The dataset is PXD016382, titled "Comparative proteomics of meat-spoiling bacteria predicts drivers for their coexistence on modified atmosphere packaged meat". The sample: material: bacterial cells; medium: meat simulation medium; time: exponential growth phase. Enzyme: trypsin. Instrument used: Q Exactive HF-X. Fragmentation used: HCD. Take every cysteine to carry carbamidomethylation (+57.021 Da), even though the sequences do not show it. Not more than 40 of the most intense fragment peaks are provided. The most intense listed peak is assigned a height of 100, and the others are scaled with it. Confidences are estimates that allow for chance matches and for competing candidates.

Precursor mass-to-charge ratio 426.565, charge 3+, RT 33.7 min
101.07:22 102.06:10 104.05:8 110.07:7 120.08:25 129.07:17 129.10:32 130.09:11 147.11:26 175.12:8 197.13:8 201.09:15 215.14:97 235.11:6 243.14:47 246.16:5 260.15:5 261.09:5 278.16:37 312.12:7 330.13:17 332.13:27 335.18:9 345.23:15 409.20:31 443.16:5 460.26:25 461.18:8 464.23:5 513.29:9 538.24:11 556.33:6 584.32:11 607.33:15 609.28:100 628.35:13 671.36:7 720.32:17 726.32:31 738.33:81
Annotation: y1+ = 175.12, y2+ = 246.16, y3+ = 345.23, y4+ = 460.26, y5+ = 607.33, b4+ = 513.29, b5+ = 584.32, b6+ = 671.36, a5+ = 556.33, immonium E = 102.06, immonium F = 120.08
Likeliest peptide: IRENASFDVAR (high)
Formula: C54H88N18O18; Share of listed intensity explained: 16%; Precursor neutral mass: 1276.673 Da; Order taken from the database: I1-N4